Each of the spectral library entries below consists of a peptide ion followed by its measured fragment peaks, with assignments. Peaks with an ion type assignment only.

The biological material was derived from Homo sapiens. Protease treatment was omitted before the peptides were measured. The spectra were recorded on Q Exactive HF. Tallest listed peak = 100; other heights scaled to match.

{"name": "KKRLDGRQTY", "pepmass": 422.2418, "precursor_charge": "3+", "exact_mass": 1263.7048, "productMz": [1264.712, 1136.616, 1119.594, 1008.523, 852.420, 739.337, 624.381, 624.309, 559.805, 533.812, 513.315, 321.209, 182.081, 136.076, 129.102], "y": [53, 100, 6, 7, 2, 1, 8, 10, 3, 3, 3, 2, 6, 7, 7], "label": ["precursor", "y(9)", "y(9)-NH3", "y(8)", "y(7)", "y(6)", "b(5)-NH3", "y(5)", "y(9)-H2O++", "b(9)-NH3++", "int KRLD", "b(5)++", "y(1)", "Y immonium", "b(2)++"]}
Assignment confidence: very strong

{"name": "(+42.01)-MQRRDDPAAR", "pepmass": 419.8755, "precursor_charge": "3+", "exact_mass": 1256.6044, "productMz": [1257.612, 1067.534, 844.373, 827.350, 729.347, 614.320, 542.254, 529.270, 506.736, 414.247, 397.220, 207.627, 175.119, 174.059, 146.064, 104.053], "y": [74, 5, 100, 1, 16, 2, 1, 1, 2, 40, 2, 1, 4, 2, 4, 2], "label": ["precursor", "y(9)-NH3", "b(6)", "b(6)-NH3", "b(5)", "b(4)", "b(9)++", "y(5)", "b(8)++", "y(4)", "y(4)-NH3", "y(4)++", "y(1)", "b(1)", "a(1)", "M immonium"]}
Assignment confidence: very strong